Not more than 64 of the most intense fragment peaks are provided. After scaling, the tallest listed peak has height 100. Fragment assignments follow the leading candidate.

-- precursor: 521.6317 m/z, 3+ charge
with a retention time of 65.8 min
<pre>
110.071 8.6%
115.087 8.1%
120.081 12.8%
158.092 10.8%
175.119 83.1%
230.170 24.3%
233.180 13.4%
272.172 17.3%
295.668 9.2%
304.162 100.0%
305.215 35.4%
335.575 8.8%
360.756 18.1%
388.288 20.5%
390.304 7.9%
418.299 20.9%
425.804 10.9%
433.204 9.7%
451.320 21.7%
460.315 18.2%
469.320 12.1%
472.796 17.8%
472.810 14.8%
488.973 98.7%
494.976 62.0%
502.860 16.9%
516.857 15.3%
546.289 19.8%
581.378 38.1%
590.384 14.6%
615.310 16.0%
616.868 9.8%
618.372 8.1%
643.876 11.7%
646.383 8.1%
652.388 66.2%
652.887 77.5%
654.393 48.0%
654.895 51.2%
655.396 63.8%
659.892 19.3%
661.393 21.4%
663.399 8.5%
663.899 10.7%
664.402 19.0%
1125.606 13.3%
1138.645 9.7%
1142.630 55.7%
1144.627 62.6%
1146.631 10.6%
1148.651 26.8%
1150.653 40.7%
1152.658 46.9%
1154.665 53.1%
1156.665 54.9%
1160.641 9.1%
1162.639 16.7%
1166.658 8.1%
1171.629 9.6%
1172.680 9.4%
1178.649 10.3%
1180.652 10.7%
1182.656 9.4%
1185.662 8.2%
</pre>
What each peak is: 175.119 (y1), 304.162 (y2), 433.204 (y3), 546.289 (y4), 418.299 (b1), 425.804 (b2++), 158.092 (y1-NH3), 615.310 (y5-H3PO4), 460.315 (b3-H3PO4++), 516.857 (b4-H3PO4++), 581.378 (b5-H3PO4++), 390.304 (a1), 488.973 (prec-H3PO4+++), 305.215 (intact tag)
Likeliest peptide: (+304.21)-LK(+304.21)S(+79.97)IEER
Conf.: fair, 75%
Close rivals: (+304.21)-LK(+304.21)S(+79.97)LEER - speculative, 25%
Precursor neutral mass: 1561.873 Da

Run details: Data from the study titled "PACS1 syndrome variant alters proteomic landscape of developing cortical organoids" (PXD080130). Sample: Homo sapiens. Sample conditions: material: cortical organoids. Cleaved with trypsin. Note that the data were acquired on Orbitrap Fusion Lumos with HCD fragmentation.